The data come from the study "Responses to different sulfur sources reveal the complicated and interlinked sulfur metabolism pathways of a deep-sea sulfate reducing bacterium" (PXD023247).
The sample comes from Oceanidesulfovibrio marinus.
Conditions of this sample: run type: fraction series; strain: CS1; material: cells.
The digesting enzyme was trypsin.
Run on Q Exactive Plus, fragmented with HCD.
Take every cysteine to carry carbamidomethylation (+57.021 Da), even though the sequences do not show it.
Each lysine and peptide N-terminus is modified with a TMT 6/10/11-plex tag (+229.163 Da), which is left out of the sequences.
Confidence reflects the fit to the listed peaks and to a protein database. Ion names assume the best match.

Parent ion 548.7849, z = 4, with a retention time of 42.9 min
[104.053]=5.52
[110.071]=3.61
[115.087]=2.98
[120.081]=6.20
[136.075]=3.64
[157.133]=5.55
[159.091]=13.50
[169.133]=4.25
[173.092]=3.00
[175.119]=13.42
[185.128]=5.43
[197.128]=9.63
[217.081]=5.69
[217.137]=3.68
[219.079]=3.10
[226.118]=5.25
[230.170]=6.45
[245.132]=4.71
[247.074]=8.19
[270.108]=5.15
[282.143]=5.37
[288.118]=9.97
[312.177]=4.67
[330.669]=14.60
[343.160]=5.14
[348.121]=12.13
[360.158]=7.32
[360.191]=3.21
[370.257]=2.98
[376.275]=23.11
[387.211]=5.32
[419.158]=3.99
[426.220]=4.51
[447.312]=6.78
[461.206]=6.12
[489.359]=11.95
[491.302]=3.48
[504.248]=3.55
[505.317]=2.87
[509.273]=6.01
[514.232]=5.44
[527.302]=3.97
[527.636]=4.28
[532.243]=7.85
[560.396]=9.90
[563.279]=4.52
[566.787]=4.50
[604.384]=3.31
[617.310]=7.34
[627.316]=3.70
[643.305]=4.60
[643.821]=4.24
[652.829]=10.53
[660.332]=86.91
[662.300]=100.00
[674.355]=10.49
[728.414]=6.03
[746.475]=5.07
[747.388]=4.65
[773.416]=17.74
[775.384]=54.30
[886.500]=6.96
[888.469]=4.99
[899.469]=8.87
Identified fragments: {"175.119": "y1 +R", "312.177": "y2 +H", "426.220": "y3 +N", "563.279": "y4 +H", "282.143": "y4++", "660.332": "y5 +P", "330.669": "y5++", "773.416": "y6 +L", "387.211": "y6++", "886.500": "y7 +L", "509.273": "y8++ +M", "566.787": "y9++ +D", "617.310": "y10++ +T", "652.829": "y11++ +A", "662.300": "b4", "775.384": "b5 +I", "888.469": "b6 +I", "643.305": "y5-NH3", "643.821": "y11-H2O++", "747.388": "a5", "157.133": "int(IA-CO)", "173.092": "int(AT)", "185.128": "int(IA)", "217.081": "int(TD)", "217.137": "int(ML-CO)", "219.079": "int(DM-CO)", "245.132": "int(ML)", "247.074": "int(DM)", "270.108": "int(ATD-H2O)", "288.118": "int(ATD)", "348.121": "int(TDM)", "360.158": "int(DML)", "419.158": "int(ATDM)", "461.206": "int(TDML)", "104.053": "imm M", "110.071": "imm H", "230.170": "cleaved tag"}
ID: MGEDIIATDMLLPHNHR
P(correct): 0.99
Modified residues: only the fixed ones; Precursor mass error: +1.1 ppm; Explained intensity: 72%; Cleavages seen: 13 of 16; Precursor neutral mass: 2191.110 Da; Order not shown by the fragments: M1-D4